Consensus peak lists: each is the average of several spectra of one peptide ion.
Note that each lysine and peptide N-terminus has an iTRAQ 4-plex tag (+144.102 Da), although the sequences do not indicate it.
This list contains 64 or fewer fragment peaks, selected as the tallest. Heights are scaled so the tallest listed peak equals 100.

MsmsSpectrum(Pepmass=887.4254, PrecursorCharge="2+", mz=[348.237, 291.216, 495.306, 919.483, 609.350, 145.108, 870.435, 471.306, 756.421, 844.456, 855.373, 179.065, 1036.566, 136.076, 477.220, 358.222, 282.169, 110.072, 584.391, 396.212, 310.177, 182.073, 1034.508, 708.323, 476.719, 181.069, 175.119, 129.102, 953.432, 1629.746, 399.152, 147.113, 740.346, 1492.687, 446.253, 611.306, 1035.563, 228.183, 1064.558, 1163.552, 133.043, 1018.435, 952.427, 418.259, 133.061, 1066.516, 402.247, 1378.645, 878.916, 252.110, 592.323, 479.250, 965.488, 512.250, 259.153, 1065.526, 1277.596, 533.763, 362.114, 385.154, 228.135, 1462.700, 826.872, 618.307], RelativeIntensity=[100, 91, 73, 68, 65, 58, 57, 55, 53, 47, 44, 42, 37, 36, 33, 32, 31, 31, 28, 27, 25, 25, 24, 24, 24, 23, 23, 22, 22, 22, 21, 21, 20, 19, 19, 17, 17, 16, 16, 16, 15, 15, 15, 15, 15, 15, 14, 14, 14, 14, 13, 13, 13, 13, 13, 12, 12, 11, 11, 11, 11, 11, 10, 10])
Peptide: HNTNEDYFNFGK
Estimated probability: 99%
PTMs: only the fixed ones | Explained intensity: 49% | Cleavages seen: 11 of 11
Interpreted peaks: 110.072 -> imm(H); 136.076 -> imm(Y); 145.108 -> cleaved tag; 282.169 -> b1; 291.216 -> y1; 348.237 -> y2; 396.212 -> b2; 479.250 -> b3-H2O; 495.306 -> y3; 592.323 -> y4-NH3; 609.350 -> y4; 611.306 -> b4; 740.346 -> b5; 756.421 -> y5; 855.373 -> b6; 878.916 -> parent-NH3^2; 919.483 -> y6; 1018.435 -> b7; 1034.508 -> y7; 1163.552 -> y8; 1277.596 -> y9; 1378.645 -> y10; 1492.687 -> y11

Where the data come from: Sample: Plasmodium falciparum. Note that fragmentation was by HCD.